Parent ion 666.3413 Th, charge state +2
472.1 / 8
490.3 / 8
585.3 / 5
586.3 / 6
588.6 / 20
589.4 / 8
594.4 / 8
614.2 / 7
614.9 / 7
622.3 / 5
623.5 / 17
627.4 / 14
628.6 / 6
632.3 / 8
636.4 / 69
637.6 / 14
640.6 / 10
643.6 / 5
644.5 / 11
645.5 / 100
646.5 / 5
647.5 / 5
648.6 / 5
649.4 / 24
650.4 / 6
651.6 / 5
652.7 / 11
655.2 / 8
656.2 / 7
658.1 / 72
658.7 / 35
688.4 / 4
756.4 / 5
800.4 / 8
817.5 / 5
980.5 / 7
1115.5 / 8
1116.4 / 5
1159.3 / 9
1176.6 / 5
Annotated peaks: 645.5 = b(5), 588.6 = y(10)^2, 627.4 = b(5)-18, 490.3 = y(8)^2, 586.3 = y(5), 646.5 = b(5) isotope
Possible identities:
#1 [+57.0215]-VPVYETPAGWR (25%)
Neutral mass: 1330.668 Da

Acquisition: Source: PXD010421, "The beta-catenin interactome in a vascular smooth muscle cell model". The sample comes from Rattus norvegicus. Sample details: strain: A10 (ATCC CRL-1476); material: aortic vascular smooth muscle cells; medium: high glucose DMEM with 10% fetal bovine serum; treatment: rabbit serum control pull-down; extract: immunoprecipitate eluate. Proteolysis was carried out with trypsin. Fragment spectra were generated by CID and measured on LTQ Orbitrap Elite. MS2 resolution: low (0.5 m/z tolerance).